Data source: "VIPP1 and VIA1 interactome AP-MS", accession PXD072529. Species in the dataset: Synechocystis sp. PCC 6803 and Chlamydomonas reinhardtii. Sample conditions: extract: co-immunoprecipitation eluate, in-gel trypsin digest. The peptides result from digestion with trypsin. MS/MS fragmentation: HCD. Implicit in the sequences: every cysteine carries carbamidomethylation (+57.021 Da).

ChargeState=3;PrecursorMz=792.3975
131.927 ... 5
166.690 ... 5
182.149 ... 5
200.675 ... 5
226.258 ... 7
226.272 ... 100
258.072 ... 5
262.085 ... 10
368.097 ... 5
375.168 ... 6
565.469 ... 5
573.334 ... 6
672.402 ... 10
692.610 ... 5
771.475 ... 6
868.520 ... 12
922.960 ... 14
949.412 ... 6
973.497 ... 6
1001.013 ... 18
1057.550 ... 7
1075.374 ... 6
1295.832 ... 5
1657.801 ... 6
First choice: M(+15.99)NLGVGAYRDDNGQPVVLDAVR
Confidence: 0.90
PTMs: oxidation on M1; Precursor error: +0.3 ppm; Cleavages seen: 7 of 21; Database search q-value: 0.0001; Protein: Aspartate aminotransferase (CHLRE_06g257950v5, A0A2K3DMH6); Protein positions: 66-87; Neutral mass: 2374.171 Da
Fragment assignments:
1001.013,y19^2
922.960,y17^2
868.520,y8
262.085,b2
672.402,y6
1057.550,y20^2
375.168,b3
771.475,y7
573.334,y5